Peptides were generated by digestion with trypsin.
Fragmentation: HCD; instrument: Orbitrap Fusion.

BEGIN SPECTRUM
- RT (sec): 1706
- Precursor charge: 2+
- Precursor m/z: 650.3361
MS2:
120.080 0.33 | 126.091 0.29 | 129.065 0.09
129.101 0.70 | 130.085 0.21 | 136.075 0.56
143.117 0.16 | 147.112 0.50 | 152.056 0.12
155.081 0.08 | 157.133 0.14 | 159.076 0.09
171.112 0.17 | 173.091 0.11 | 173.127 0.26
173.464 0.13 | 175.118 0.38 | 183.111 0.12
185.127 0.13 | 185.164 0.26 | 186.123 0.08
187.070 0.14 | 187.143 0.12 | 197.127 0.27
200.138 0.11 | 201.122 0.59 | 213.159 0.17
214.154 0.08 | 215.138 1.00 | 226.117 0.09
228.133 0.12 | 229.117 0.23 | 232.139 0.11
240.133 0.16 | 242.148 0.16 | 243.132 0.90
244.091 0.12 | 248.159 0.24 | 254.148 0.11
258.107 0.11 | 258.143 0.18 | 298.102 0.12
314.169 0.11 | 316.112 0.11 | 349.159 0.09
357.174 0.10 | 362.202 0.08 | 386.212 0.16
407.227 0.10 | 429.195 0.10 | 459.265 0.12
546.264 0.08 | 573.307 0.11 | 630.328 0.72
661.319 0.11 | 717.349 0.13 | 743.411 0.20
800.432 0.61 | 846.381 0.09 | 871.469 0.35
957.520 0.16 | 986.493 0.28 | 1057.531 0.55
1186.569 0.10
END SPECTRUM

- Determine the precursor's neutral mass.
  A neutral mass of 1298.658 Da follows from (m/z − 1.00728) × 2.

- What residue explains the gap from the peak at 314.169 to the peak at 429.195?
  Measured gap 115.026 versus residue mass 115.027: a match to aspartate (D).

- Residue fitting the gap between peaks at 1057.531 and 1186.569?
  A residue mass of 129.043, that of glutamate (E), matches the observed gap of 129.038.

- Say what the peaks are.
  215.138 a2 | 243.132 b2 | 630.328 y7 | 800.432 y9 | 1057.531 y12 | 175.118 y1 | 871.469 y10 | 986.493 y11 | 743.411 y8 | 242.148 int(AGL) | 459.265 y5 | 228.133 int(GLG) | 244.091 int(DAG) | 298.102 int(EAD-H2O) | 573.307 y6 | 258.107 int(ADA) | 314.169 b3 | 232.139 y2 | 316.112 int(EAD) | 1186.569 y13 | 357.174 int(DAGL) | 429.195 b4

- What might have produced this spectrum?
  IEADAGLGNGGLGR
Confidence in the match: 0.99
Not ruled out: none

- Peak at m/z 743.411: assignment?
  You are looking at y8 at m/z 743.411, which corresponds to the last 8 residues (LGNGGLGR), charge 1+.

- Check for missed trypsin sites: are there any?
  No, none.

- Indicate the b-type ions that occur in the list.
  b2, b3 and b4.